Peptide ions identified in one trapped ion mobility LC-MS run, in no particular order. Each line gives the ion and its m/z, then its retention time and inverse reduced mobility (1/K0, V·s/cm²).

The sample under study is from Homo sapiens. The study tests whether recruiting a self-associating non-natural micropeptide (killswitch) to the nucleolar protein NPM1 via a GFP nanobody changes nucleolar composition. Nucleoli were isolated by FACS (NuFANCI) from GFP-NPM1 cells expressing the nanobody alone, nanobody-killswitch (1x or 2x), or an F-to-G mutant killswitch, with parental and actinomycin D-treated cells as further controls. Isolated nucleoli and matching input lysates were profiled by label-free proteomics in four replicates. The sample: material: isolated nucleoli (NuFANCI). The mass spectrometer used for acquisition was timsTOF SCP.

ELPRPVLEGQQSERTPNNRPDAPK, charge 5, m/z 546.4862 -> 1/K0 0.880, RT 21.9 min
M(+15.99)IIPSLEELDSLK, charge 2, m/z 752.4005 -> 1/K0 1.022, RT 49.9 min
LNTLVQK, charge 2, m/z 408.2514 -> 1/K0 0.745, RT 17.3 min
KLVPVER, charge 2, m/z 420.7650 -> 1/K0 0.778, RT 15.5 min
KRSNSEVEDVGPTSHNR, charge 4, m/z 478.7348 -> 1/K0 0.791, RT 11.3 min
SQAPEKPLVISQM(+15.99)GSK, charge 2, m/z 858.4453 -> 1/K0 1.059, RT 19.8 min
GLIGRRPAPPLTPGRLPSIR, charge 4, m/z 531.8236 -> 1/K0 0.861, RT 34.0 min
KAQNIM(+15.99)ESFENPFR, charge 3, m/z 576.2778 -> 1/K0 0.827, RT 34.5 min
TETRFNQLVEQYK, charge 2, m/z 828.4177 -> 1/K0 1.060, RT 31.0 min
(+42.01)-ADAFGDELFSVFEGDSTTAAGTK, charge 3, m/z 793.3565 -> 1/K0 1.043, RT 63.3 min
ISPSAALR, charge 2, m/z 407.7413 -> 1/K0 0.735, RT 27.3 min
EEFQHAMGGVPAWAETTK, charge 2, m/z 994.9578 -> 1/K0 1.159, RT 35.2 min
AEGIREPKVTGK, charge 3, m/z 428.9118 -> 1/K0 0.761, RT 13.7 min
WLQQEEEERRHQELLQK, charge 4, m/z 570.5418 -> 1/K0 0.819, RT 21.7 min
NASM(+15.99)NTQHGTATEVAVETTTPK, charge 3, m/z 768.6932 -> 1/K0 1.029, RT 19.0 min
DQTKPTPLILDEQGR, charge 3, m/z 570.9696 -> 1/K0 0.794, RT 29.8 min
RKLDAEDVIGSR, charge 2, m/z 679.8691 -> 1/K0 0.957, RT 20.9 min
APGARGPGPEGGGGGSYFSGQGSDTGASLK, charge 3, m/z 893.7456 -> 1/K0 0.965, RT 25.6 min
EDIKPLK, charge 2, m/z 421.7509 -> 1/K0 0.778, RT 14.4 min
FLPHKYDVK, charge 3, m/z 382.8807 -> 1/K0 0.721, RT 16.7 min
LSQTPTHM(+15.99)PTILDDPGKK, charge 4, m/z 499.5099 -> 1/K0 0.806, RT 21.4 min
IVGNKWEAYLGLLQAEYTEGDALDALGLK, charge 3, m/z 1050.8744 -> 1/K0 1.130, RT 62.2 min
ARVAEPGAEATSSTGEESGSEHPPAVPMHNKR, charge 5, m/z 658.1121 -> 1/K0 0.940, RT 17.6 min
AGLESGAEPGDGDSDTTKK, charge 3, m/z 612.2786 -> 1/K0 0.854, RT 13.5 min
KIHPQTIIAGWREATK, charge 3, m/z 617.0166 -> 1/K0 0.886, RT 29.2 min
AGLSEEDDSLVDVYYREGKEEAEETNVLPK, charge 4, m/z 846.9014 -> 1/K0 1.000, RT 43.9 min